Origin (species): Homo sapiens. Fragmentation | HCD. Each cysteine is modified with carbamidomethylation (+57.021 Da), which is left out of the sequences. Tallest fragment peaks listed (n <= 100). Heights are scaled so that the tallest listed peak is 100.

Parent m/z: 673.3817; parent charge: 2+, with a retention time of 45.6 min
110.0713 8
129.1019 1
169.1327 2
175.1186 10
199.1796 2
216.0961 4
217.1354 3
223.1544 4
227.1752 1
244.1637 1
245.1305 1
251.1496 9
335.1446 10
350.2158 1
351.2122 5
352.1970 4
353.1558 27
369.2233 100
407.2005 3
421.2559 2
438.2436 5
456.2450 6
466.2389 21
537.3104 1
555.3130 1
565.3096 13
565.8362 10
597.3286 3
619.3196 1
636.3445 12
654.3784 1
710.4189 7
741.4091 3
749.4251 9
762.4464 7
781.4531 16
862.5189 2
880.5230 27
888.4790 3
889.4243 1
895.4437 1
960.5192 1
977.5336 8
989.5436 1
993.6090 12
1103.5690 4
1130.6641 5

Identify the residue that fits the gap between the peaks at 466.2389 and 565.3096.
Taking the difference yields 99.0707, in agreement with valine (V), residue mass 99.0684.

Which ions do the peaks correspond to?
* 175.1186 = y1
* 369.2233 = y3
* 597.3286 = y5
* 710.4189 = y6
* 781.4531 = y7
* 880.5230 = y8
* 993.6090 = y9
* 1130.6641 = y10
* 565.8362 = y10 2+
* 216.0961 = b2
* 353.1558 = b3
* 466.2389 = b4
* 565.3096 = b5
* 636.3445 = b6
* 749.4251 = b7
* 862.5189 = b8
* 977.5336 = b9
* 351.2122 = y3-H2O
* 352.1970 = y3-NH3
* 335.1446 = b3-H2O
* 619.3196 = b6-NH3
* 960.5192 = b9-NH3
* 438.2436 = a4
* 537.3104 = a5
* 199.1796 = internal-IL-CO
* 223.1544 = internal-HL-CO
* 227.1752 = internal-IL
* 251.1496 = internal-HL
* 350.2158 = internal-HLV
* 421.2559 = internal-HLVA
* 110.0713 = H immonium

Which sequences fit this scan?
SQHLVAILDPPR, probability 99%